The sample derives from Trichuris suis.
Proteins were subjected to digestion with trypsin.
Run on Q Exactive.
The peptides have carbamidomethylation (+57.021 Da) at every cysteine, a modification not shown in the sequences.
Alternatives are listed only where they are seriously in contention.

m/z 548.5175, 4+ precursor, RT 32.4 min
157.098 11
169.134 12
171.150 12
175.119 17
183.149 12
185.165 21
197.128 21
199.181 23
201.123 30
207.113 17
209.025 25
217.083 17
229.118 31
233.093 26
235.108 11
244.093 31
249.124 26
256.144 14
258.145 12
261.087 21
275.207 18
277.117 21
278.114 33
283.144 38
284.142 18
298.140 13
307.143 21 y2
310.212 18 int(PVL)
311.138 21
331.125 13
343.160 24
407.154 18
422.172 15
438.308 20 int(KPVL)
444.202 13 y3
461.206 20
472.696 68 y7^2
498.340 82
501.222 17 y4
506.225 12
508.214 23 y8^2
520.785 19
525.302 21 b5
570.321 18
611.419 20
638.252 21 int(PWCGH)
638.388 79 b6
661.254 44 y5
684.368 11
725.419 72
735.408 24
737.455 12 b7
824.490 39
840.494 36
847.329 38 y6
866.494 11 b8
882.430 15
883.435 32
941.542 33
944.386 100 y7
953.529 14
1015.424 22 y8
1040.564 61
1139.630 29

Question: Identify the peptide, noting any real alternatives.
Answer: {"AEKPVLVEFYAPWCGHCK": "99%"}

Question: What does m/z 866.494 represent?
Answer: The signal at m/z 866.494 is annotated b8: the first 8 residues (AEKPVLVE), charge 1+.

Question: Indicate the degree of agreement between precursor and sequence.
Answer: Computed m/z 548.5170, giving +0.8 ppm error.